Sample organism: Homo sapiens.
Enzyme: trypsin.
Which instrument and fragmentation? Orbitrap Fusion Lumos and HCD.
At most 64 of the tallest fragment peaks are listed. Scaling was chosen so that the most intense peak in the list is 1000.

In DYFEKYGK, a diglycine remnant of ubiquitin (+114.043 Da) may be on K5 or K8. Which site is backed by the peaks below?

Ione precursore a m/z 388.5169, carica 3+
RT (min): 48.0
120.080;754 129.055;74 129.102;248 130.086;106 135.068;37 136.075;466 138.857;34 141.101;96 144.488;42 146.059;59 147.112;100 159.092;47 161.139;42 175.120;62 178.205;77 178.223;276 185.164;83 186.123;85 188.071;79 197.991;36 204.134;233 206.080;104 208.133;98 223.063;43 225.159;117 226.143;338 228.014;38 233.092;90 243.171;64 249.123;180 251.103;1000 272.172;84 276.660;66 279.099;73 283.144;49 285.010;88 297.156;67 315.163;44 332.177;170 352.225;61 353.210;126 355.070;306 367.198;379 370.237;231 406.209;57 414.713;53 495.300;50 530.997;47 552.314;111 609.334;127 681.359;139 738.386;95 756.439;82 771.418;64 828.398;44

Result: site K5, DYFEK(+114.04)YGK. The fragment evidence, y1 at 147.112, y2 at 204.134 and y3 at 367.198, agrees with K5 but not with K8.

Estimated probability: 99%
Labelled peaks:
251.103  a2
120.080  immonium F
136.075  immonium Y
367.198  y3
129.102  y1-H2O
204.134  y2
609.334  y4
130.086  y1-NH3
147.112  y1
738.386  y5
186.123  y2-H2O
279.099  b2
406.209  internal-K(+114.04)Y